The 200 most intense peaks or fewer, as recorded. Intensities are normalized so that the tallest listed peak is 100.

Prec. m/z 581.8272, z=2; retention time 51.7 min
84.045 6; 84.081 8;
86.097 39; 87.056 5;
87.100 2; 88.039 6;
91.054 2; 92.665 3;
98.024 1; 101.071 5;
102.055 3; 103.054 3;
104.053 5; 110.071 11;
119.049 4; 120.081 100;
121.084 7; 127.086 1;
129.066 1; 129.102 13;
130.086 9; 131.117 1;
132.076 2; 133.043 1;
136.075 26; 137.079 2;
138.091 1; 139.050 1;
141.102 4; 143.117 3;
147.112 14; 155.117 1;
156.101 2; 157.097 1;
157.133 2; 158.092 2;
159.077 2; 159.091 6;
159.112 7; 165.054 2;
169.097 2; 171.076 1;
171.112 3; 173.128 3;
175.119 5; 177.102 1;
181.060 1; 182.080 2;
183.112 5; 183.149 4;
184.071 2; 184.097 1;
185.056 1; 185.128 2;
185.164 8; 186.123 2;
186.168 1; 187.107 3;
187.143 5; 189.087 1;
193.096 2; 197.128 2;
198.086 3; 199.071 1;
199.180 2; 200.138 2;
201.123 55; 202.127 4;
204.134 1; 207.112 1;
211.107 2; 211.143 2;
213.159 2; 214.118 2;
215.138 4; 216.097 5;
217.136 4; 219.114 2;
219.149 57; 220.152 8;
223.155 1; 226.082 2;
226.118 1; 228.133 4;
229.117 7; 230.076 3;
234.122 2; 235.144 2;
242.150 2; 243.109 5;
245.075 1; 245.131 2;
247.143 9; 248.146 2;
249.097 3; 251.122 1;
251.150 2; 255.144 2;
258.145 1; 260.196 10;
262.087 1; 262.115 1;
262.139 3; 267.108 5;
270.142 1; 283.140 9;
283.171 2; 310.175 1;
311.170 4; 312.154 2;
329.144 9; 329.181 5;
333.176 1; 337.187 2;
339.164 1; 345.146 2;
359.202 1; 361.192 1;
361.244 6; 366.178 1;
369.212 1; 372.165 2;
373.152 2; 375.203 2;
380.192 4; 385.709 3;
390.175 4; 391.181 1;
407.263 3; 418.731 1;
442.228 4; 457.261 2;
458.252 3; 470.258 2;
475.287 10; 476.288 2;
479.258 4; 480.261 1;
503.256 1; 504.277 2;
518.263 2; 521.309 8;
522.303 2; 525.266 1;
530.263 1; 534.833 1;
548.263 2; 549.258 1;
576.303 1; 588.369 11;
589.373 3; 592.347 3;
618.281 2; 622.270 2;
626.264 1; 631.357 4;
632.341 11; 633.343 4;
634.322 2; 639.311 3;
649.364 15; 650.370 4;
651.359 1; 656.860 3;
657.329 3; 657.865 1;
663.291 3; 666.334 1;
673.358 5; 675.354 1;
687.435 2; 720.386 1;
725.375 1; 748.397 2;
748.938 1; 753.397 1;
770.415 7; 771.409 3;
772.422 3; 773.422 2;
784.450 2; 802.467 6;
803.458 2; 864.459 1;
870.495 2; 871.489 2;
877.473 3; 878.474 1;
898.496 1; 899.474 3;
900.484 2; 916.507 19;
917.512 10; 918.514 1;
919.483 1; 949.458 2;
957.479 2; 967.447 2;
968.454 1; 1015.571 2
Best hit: FVNS[Formyl]VINTLK 90%
PTMs: formylation on S4; Molecular formula: C53H87N13O16; Theoretical neutral mass: 1161.6394 Da; Mass error: +0.4 ppm; Intensity explained: 47%; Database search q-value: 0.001; Protein: BPI fold-containing family A member 2 (BPIFA2, Q96DR5); Measured neutral mass: 1161.640 Da
Fragment ions: 84.081 = imm. K-17, 86.097 = imm. L/I, 87.056 = imm. N, 87.100 = imm. L/I+i, 120.081 = imm. F, 121.084 = imm. F+i, 129.102 = y1-18, 130.086 = y1-17, 147.112 = y1, 185.164 = internal-VI-28, 186.123 = internal-VN-28, 186.168 = internal-VI-28+i, 187.143 = internal-TL-28, 197.128 = internal-TL-18, 198.086 = internal-NT-18, 200.138 = internal-IN-28, 213.159 = internal-VI, 214.118 = internal-VN, 215.138 = internal-TL, 216.097 = internal-NT, 219.149 = a2, 220.152 = a2+i, 228.133 = internal-IN, 230.076 = internal-NS[Formyl], 247.143 = b2, 248.146 = b2+i, 260.196 = y2, 311.170 = internal-INT-18, 329.144 = internal-VNS[Formyl], 329.181 = internal-INT, 361.244 = y3, 442.228 = internal-NS[Formyl]VI, 475.287 = y4, 476.288 = y4+i, 588.369 = y5, 589.373 = y5+i, 687.435 = y6, 784.450 = y7-18, 802.467 = y7, 898.496 = y8-18, 899.474 = y8-17, 900.484 = y8-17+i, 916.507 = y8, 917.512 = y8+i, 918.514 = y8+2i, 1015.571 = y9

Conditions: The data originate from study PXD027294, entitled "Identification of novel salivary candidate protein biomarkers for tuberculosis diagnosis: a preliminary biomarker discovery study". Sample: Homo sapiens. Sample details: material: saliva. The sample was digested using trypsin. Acquired on Q Exactive with HCD.